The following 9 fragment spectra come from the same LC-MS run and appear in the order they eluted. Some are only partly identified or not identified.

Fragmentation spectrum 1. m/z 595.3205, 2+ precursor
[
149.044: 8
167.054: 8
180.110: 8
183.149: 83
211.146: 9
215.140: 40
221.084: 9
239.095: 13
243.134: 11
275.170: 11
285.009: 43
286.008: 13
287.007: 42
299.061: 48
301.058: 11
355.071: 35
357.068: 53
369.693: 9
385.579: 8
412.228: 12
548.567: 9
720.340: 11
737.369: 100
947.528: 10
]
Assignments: 215.140 [a2], 243.134 [b2], 275.170 [y2], 412.228 [y3], 720.340 [y6-NH3], 737.369 [y6]
Interpretation: IEPIPNNHQK
Certainty: uncertain, 60%

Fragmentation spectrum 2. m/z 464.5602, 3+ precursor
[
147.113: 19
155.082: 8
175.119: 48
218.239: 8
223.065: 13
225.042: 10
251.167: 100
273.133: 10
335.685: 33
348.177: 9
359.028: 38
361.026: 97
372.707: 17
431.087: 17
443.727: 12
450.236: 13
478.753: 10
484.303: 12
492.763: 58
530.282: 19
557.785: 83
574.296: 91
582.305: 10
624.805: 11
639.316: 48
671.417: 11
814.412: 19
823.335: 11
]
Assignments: no ion series assigned
Interpretation: unassigned

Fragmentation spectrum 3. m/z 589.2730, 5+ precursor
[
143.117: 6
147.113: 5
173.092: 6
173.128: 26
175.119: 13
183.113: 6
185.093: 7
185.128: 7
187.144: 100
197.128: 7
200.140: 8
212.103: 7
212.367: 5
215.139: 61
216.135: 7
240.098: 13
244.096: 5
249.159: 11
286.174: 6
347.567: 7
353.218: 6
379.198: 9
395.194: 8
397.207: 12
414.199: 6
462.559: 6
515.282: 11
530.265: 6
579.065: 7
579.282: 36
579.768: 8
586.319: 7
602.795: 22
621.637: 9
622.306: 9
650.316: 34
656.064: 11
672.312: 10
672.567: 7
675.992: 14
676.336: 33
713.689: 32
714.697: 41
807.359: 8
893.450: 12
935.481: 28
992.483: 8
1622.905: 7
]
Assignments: no ion series assigned
Interpretation: unknown

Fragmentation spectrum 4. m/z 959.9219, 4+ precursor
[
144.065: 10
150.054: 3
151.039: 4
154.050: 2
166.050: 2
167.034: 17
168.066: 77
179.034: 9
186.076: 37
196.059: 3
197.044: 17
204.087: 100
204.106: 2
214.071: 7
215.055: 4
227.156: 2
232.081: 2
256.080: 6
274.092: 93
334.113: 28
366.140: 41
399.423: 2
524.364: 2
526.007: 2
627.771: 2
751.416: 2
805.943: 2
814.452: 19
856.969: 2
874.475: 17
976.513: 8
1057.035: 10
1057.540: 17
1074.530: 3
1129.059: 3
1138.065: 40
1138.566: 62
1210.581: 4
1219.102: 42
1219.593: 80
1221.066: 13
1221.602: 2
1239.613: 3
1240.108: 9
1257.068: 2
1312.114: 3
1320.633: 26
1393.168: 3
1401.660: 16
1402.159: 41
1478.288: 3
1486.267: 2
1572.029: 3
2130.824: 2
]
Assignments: no ion series assigned
Interpretation: unassigned

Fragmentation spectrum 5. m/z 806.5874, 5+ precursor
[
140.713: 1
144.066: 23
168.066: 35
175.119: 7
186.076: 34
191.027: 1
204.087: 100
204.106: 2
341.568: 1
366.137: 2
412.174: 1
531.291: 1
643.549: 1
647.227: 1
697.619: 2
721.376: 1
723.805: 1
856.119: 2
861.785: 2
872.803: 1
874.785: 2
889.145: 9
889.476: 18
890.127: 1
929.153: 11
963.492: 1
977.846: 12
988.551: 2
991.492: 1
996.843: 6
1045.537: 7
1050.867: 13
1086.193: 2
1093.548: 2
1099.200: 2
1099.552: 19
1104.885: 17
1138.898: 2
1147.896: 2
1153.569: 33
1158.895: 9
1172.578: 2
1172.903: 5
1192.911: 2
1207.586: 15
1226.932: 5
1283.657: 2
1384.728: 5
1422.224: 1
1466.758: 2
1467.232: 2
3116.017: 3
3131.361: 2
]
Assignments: no ion series assigned
Interpretation: no confident match

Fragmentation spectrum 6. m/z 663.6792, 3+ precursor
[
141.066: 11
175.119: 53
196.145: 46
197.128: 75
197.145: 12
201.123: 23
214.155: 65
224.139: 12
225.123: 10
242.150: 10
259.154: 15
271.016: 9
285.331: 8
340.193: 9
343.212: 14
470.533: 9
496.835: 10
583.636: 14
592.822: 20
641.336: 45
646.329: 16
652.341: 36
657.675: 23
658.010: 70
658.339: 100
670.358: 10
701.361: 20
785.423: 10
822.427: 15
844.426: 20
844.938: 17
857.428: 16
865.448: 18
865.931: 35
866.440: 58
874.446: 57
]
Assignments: no ion series assigned
Interpretation: no peptide assigned

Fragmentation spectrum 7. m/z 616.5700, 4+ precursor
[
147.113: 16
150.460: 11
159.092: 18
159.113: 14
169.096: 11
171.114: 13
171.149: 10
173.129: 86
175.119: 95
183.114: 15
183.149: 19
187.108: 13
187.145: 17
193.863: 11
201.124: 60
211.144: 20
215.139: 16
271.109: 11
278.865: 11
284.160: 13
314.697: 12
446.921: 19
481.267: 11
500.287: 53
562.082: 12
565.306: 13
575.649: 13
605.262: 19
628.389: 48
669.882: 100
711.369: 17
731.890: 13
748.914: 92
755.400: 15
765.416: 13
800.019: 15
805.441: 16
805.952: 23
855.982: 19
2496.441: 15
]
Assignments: no ion series assigned
Interpretation: unassigned

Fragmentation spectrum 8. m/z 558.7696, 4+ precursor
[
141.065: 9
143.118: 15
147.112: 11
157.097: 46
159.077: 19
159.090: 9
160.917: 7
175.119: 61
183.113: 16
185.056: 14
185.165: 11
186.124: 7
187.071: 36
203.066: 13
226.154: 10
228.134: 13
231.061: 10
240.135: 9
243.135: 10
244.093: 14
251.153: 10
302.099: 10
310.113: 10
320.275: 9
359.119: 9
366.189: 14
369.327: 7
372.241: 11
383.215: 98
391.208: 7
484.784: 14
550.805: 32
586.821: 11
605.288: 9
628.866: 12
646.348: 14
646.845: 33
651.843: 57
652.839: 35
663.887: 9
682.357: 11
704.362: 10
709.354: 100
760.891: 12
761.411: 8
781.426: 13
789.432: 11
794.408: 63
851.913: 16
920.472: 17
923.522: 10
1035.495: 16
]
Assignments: no ion series assigned
Interpretation: unidentified

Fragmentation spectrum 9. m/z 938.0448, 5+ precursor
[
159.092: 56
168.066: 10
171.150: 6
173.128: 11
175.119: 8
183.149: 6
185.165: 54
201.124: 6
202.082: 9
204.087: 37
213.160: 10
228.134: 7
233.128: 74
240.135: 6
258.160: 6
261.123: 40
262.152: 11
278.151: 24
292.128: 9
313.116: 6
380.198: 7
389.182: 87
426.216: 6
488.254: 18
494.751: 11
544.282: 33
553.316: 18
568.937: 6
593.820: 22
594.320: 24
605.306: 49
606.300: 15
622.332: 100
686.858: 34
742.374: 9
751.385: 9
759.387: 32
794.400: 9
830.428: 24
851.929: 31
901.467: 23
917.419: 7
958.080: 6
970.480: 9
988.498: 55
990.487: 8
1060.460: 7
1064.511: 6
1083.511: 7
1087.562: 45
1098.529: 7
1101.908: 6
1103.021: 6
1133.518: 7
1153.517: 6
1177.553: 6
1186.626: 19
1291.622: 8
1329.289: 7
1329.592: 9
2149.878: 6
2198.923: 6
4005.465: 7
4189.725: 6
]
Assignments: no ion series assigned
Interpretation: unidentified

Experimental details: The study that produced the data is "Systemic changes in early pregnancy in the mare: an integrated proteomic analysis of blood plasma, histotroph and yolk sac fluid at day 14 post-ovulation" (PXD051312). Sample: Equus caballus. The peptides come from proteins digested with trypsin. Fragmentation technique: HCD.